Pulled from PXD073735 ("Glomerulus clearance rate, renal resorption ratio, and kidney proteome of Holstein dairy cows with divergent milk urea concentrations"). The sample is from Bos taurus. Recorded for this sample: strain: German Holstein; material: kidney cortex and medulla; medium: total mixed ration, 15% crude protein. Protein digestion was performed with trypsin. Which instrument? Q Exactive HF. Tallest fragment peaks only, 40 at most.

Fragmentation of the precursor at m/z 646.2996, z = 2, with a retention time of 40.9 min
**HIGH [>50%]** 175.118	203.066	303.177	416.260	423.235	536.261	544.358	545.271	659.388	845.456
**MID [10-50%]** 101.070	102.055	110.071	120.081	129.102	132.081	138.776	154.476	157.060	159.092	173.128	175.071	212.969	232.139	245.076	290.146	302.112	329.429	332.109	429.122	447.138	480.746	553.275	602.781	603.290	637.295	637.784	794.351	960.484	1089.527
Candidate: SDEDWDKIQR
Posterior probability: 99%
Modified residues: none
Molecular formula: C54H82N16O21
Calculated monoisotopic mass: 1290.5840 Da
Precursor error: +0.5 ppm
Explained intensity: 78%
Backbone bonds with an ion: 9 of 9
Cleavage: one end was not made by the enzyme
Ions assigned:
* 101.070 = imm(Q)
* 102.055 = imm(E)
* 159.092 = imm(W)
* 175.071 = a(2)
* 175.118 = y(1)
* 203.066 = b(2)
* 245.076 = internal-DE
* 302.112 = internal-DW
* 303.177 = y(2)
* 332.109 = b(3)
* 416.260 = y(3)
* 423.235 = y(6)²⁺
* 429.122 = b(4)-H2O
* 447.138 = b(4)
* 480.746 = y(7)²⁺
* 536.261 = y(8)-H2O²⁺
* 544.358 = y(4)
* 545.271 = y(8)²⁺
* 602.781 = y(9)²⁺
* 637.295 = p-H2O²⁺
* 637.784 = p-NH3²⁺
* 659.388 = y(5)
* 845.456 = y(6)
* 960.484 = y(7)
* 1089.527 = y(8)